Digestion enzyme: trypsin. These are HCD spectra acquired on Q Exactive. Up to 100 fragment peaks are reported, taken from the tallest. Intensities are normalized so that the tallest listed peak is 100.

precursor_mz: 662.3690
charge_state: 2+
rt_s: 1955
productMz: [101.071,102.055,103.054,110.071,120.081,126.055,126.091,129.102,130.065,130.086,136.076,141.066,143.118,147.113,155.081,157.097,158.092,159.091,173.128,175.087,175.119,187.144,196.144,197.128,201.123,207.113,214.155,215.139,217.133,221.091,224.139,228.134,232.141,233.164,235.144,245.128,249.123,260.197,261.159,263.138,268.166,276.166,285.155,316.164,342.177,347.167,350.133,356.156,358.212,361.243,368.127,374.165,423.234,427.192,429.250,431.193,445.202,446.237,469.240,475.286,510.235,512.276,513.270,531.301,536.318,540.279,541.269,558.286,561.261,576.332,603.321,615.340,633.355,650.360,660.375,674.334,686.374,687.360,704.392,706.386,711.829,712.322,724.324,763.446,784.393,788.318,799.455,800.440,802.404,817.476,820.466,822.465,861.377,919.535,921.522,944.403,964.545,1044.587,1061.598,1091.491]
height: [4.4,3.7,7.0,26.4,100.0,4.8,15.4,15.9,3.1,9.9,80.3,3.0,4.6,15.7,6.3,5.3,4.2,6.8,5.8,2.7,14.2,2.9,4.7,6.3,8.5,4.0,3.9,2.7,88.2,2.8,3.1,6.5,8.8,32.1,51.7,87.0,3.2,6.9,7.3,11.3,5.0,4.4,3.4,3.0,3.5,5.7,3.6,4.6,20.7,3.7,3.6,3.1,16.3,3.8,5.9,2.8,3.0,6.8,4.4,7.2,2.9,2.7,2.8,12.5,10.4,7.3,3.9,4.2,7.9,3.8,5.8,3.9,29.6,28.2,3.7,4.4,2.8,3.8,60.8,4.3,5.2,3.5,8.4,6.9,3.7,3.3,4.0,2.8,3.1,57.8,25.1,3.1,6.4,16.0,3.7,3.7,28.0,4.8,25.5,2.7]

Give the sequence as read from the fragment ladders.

The precursor at m/z 662.3690, charge 2+, has a neutral mass of 1322.723 Da.

y ions read from the C-terminal end; the starting point is water plus a proton (19.018):
y1 147.113: +128.095 = K
y2 260.197: +113.084 = L/I
y3 361.243: +101.046 = T
y4 475.286: +114.043 = N
y5 576.332: +101.046 = T
y6 633.355: +57.023 = G
y7 704.392: +71.037 = A
y8 817.476: +113.084 = L/I
y9 964.545: +147.069 = F
y10 1061.598: +97.053 = P
From the final y ion to the whole peptide (MH+): 262.13 = possibly V + Y (order not shown)

That gives (262.13 Da)PFLAGTNTLK; these steps do not settle the rest. Any L could be I.

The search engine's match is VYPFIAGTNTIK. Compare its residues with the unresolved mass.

The gap of 262.13 is VY, calculated 262.132.
Peptide mass: 1322.723 Da (calculated).

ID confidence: high, 99%
Fragment ions:
  120.08 F immonium
  129.10 y1-H2O
  130.09 y1-NH3
  136.08 Y immonium
  147.11 y1
  187.14 internal TI-CO
  197.13 internal TI-H2O
  215.14 internal TI
  233.16 internal FI-CO
  235.14 a2
  245.13 b2-H2O
  260.20 y2
  261.16 internal FI
  263.14 b2
  342.18 b3-H2O
  358.21 internal PFI
  361.24 y3
  374.17 internal GTNT
  429.25 internal PFIA
  475.29 y4
  531.30 y10 2+
  576.33 y5
  615.34 y6-H2O
  633.36 y6
  687.36 y7-NH3
  704.39 y7
  817.48 y8
  964.55 y9
  1061.60 y10